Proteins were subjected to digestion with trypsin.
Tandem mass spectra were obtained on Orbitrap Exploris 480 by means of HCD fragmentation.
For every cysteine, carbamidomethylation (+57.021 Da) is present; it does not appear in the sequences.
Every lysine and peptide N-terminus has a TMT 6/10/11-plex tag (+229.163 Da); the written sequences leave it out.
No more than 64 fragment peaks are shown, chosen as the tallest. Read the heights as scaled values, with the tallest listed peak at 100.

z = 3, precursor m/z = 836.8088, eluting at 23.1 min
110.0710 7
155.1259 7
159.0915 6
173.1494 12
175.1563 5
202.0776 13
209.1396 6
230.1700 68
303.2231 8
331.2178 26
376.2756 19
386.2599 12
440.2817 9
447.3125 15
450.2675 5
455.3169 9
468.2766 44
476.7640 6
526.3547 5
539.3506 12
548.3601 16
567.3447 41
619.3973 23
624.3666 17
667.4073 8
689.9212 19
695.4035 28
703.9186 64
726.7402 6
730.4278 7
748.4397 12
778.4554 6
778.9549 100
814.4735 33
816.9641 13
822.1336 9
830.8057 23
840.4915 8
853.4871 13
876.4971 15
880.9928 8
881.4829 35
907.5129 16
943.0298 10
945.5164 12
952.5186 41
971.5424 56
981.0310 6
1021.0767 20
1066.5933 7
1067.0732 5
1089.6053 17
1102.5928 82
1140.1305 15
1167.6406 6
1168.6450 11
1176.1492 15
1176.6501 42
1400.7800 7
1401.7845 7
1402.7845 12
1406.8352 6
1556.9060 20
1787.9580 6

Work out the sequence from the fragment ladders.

The precursor's neutral mass is 2507.405 Da, given m/z 836.8088 and charge 3+.

In the y series, reading runs from the C-terminus and begins at water plus a proton (19.018):
y1 376.2756: +357.2578 = K(+229.16)
y2 447.3125: +71.0369 = A
y3 548.3601: +101.0476 = T
y4 619.3973: +71.0372 = A
y5 748.4397: +129.0424 = E
y6 876.4971: +128.0574 = Q
y8 1102.5928: +226.0957 = a gap that fits E + P (order open)
y10 1556.9060: +454.3132 = a gap that fits K(+229.16) + P (order open)
Subtract the last y ion from the whole peptide (MH+): 951.51 = a gap, not read here

b ions: N-terminus first, starting mass one proton (1.007):
b1 331.2178: +330.2105 = T with the terminal +229.16
b2 468.2766: +137.0588 = H
b3 567.3447: +99.0681 = V
b4 624.3666: +57.0219 = G
b5 695.4035: +71.0369 = A
b6 881.4829: +186.0794 = W
b7 952.5186: +71.0357 = A
b9 1406.8352: +454.3166 = a gap that fits K(+229.16) + P (order open)

These singly charged ions give only part of the sequence: THVGAWA<gap 454.3166><gap 226.0957>QEATAK.

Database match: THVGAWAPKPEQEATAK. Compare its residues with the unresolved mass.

454.3166 Da is PK[TMT6plex], whose residues add up to 454.311.
226.0957 Da is PE, whose residues add up to 226.095.
Whole peptide: calculated 2507.410 Da, measured 2507.405.

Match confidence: very high, 99%
Peak labels:
* 110.07 = imm. H
* 159.09 = imm. W
* 230.17 = cleaved tag
* 303.22 = a1
* 331.22 = b1
* 376.28 = y1
* 440.28 = a2
* 447.31 = y2
* 450.27 = b2-H2O
* 455.32 = int(PK)
* 468.28 = b2
* 476.76 = b7++
* 526.35 = int(APK)
* 539.35 = a3
* 548.36 = y3
* 567.34 = b3
* 619.40 = y4
* 624.37 = b4
* 667.41 = a5
* 695.40 = b5
* 703.92 = b9++
* 726.74 = y16+++
* 730.43 = y9++
* 748.44 = y5
* 778.95 = y10++
* 814.47 = y11++
* 816.96 = b11++
* 830.81 = parent-H2O+++
* 853.49 = a6
* 876.50 = y6
* 880.99 = b12++
* 881.48 = b6
* 907.51 = y12++
* 943.03 = y13++
* 945.52 = b13++
* 952.52 = b7
* 971.54 = y14++
* 981.03 = b14++
* 1021.08 = y15++
* 1067.07 = b16++
* 1089.61 = y16++
* 1102.59 = y8
* 1406.84 = b9
* 1556.91 = y10